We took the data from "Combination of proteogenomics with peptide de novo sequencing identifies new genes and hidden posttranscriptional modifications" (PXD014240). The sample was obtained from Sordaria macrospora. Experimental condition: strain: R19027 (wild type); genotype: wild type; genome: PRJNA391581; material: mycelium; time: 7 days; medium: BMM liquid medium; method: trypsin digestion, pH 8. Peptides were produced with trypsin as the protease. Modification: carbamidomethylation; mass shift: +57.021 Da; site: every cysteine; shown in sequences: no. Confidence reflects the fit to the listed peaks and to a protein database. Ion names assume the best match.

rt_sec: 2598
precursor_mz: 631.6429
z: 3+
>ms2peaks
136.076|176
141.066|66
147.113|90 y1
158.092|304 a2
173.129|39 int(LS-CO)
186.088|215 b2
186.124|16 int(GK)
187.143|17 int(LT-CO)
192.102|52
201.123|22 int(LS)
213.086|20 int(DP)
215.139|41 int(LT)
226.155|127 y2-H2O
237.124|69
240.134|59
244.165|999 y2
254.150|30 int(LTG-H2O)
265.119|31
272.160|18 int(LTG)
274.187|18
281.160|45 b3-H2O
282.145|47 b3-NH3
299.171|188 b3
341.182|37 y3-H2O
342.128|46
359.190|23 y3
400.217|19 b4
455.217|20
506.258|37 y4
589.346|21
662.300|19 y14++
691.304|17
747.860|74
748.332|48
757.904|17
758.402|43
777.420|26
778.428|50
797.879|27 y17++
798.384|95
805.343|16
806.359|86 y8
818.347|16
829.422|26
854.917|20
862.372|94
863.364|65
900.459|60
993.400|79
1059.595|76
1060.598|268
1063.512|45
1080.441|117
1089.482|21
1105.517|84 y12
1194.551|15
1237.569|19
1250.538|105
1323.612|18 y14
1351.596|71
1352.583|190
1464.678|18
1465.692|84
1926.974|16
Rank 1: NALTGLSMGGGKGGADFDPK
Chance of being right: 99%
Formula: C80H129N23O28S; Calculated monoisotopic mass: 1891.9098 Da; Share of listed intensity explained: 52%; Backbone bonds with an ion: 10 of 19; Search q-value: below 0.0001; Species: Sordaria macrospora; Order taken from the database: N1-A2, G5-L6, S7-M8, G9-K12, G13-D16